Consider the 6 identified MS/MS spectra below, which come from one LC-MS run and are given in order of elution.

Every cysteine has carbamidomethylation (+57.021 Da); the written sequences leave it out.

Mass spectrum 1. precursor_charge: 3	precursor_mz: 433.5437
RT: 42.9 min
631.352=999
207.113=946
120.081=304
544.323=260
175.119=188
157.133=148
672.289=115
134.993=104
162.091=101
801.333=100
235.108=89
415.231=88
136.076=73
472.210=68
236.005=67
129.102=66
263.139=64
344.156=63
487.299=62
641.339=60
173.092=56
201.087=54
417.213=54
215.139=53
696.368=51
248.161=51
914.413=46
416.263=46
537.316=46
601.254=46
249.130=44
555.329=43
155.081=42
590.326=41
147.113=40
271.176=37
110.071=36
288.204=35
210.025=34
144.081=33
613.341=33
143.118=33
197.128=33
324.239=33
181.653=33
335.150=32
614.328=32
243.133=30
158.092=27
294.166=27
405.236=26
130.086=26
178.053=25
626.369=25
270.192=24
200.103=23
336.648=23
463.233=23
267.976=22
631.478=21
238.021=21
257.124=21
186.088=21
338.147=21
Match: AIAELEAEHCR (prob. 99%)
Calculated mass: 1297.6085 Da
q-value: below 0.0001
Peak labels: imm. H (110.071), a_2 (157.133), y_1-NH3 (158.092), y_1 (175.119), y_2 (335.150), y_5++ (336.648), y_3 (472.210), y_4 (601.254), y_5 (672.289), y_6 (801.333), y_7 (914.413)

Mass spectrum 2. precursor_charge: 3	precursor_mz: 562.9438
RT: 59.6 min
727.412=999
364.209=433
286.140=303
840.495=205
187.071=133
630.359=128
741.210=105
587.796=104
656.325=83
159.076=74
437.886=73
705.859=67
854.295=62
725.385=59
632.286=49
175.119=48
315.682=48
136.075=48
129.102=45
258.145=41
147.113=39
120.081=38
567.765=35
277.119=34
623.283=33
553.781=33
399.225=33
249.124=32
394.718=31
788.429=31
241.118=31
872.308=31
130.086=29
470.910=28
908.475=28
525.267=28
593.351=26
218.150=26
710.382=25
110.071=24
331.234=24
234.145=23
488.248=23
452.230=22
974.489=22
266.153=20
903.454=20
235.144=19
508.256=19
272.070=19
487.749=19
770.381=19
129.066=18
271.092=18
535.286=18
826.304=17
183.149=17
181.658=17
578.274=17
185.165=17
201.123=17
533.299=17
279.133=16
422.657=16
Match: FEVHAQTVEDEARR (prob. 90%)
Calculated mass: 1685.8121 Da
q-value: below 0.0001
Peak labels: imm. H (110.071), imm. F (120.081), y_1 (175.119), a_2 (249.124), y_4++ (266.153), b_2 (277.119), y_11+++ (437.886), y_12+++ (470.910), y_8++ (488.248), y_10++ (587.796), y_11++ (656.325), y_12++ (705.859), y_13++ (770.381)
Apparently also in the isolation window: DAVLPPTVSAR/2 at m/z 563.32, with b_2 (187.071), b_3 (286.140), b_4 (399.225), y_6 (630.359), y_7 (727.412), y_8 (840.495)

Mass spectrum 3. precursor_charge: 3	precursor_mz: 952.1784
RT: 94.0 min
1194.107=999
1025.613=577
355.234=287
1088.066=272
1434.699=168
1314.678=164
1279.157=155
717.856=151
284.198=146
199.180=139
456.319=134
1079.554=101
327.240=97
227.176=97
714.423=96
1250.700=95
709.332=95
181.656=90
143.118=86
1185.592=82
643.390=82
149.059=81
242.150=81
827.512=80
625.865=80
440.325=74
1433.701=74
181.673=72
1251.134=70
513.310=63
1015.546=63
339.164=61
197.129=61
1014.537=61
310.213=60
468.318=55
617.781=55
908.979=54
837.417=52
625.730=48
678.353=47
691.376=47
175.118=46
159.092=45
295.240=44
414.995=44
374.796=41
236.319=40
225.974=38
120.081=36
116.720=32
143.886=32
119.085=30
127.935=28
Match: ILAGLPDQRPDEGQGGPGAPTLAGLQVAR (prob. 90%)
Calculated mass: 2853.5097 Da
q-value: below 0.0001
Peak labels: y_1 (175.118), a_2 (199.180), b_2 (227.176), int. LQ (242.150), a_4 (327.240), b_4 (355.234), a_5 (440.325), b_5 (468.318), y_10++ (513.310), y_13++ (625.865), y_6 (643.390), y_7 (714.423), y_8 (827.512), y_10 (1025.613), y_22-NH3++ (1079.554), y_22++ (1088.066), y_24-NH3++ (1185.592), y_24++ (1194.107), y_26++ (1279.157), y_27++ (1314.678)

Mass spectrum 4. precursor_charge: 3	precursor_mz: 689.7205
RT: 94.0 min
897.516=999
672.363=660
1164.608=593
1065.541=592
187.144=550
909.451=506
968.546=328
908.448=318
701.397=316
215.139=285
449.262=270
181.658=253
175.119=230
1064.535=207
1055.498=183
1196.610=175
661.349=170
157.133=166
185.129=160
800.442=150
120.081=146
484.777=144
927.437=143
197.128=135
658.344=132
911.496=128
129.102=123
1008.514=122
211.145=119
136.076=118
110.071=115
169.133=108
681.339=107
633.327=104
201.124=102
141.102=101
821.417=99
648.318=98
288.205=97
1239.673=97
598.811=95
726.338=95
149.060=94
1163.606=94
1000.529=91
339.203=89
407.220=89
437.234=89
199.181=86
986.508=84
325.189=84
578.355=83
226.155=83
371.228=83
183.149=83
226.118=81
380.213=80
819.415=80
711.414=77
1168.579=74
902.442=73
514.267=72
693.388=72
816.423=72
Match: ALVTATTAVDGVAPVGEQVLR (prob. 90%)
Calculated mass: 2066.1372 Da
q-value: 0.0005
Peak labels: a_2 (157.133), y_1 (175.119), b_2 (185.129), y_2 (288.205), int. GVAP (325.189), y_8++ (449.262), y_9++ (484.777), y_6 (701.397), b_8-H2O (711.414), y_8 (897.516), y_9 (968.546), b_11 (1000.529), y_12 (1239.673)
Apparently also in the isolation window: TIVGVSEDFAALR/2 at m/z 689.37, with b_2 (215.139), b_4 (371.228), y_7 (821.417), y_8 (908.448), y_10 (1064.535), y_11 (1163.606)

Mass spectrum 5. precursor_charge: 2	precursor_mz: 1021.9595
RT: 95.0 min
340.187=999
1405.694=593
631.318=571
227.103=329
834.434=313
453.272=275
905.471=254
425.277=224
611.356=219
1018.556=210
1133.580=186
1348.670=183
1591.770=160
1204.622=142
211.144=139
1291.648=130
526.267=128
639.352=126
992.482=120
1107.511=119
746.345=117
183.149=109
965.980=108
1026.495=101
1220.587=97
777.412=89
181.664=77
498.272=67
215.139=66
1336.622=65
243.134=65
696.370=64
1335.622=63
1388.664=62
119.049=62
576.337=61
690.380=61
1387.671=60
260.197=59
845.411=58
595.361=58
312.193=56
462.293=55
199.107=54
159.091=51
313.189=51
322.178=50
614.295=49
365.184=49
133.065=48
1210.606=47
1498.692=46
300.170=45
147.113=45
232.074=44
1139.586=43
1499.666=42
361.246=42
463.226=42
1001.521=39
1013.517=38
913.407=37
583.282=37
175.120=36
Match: ELACAYDLDFVDPASNSR (prob. 98%)
Calculated mass: 2041.9051 Da
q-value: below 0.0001
Peak labels: y_1 (175.120), a_2 (215.139), b_2 (243.134), y_4 (463.226), y_6-NH3 (614.295), y_6 (631.318), y_7 (746.345), y_8 (845.411), y_9 (992.482), y_10 (1107.511), y_11 (1220.587), y_12 (1335.622), y_12 isotope (1336.622), y_13 (1498.692)
Apparently also in the isolation window: LPELWGGSADLAGSNNTTIK/2 at m/z 1022.52, with y_1 (147.113), b_2 (211.144), y_2 (260.197), b_3 (340.187), y_3 (361.246), b_4 (453.272), y_4 (462.293), y_5 (576.337), b_5 (639.352), y_6 (690.380), b_6 (696.370), y_7 (777.412), y_8 (834.434), y_9 (905.471), y_10 (1018.556), b_10 (1026.495), y_11 (1133.580), y_12 (1204.622), b_12 (1210.606), y_13 (1291.648), y_14 (1348.670), y_15 (1405.694), y_16 (1591.770)

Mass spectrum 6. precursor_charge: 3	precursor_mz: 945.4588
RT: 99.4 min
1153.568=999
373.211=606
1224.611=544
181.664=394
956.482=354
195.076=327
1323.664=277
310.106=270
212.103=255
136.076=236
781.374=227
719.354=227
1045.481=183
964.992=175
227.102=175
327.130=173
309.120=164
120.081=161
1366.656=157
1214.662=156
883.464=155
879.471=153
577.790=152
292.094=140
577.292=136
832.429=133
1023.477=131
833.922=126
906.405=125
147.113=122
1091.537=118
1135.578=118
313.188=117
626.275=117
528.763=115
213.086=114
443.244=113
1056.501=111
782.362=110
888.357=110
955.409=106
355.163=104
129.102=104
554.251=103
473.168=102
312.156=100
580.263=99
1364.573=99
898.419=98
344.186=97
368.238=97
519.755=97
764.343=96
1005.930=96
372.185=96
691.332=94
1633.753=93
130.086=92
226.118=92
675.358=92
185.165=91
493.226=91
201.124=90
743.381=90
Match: NPDYSDTLYVTELVAPHTVNTMPEK (prob. 90%)
Calculated mass: 2833.3480 Da
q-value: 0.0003
Peak labels: y_1-H2O (129.102), y_1-NH3 (130.086), imm. Y (136.076), y_1 (147.113), b_2-NH3 (195.076), int. VT (201.124), b_2 (212.103), int. PD (213.086), int. PE (227.102), b_3-H2O (309.120), b_3-NH3 (310.106), b_3 (327.130), y_3 (373.211), b_4-NH3 (473.168), int. DTLY (493.226), y_9-H2O++ (519.755), y_9++ (528.763), y_10++ (577.292), y_10++ isotope (577.790), y_15++ (833.922), y_16++ (883.464), b_8-H2O (888.357), y_17-NH3++ (956.482), y_17++ (964.992), y_9 (1056.501), y_10-H2O (1135.578), y_10 (1153.568), y_11 (1224.611), y_12 (1323.664)

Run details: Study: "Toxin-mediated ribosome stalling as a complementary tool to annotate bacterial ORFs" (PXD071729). Sample species: Mycobacterium tuberculosis H37Rv. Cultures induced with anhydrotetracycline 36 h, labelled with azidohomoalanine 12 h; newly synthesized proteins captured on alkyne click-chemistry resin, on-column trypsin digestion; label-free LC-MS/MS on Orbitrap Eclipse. Peptides were generated by digestion with trypsin. Mass spectrometer used: Orbitrap Eclipse.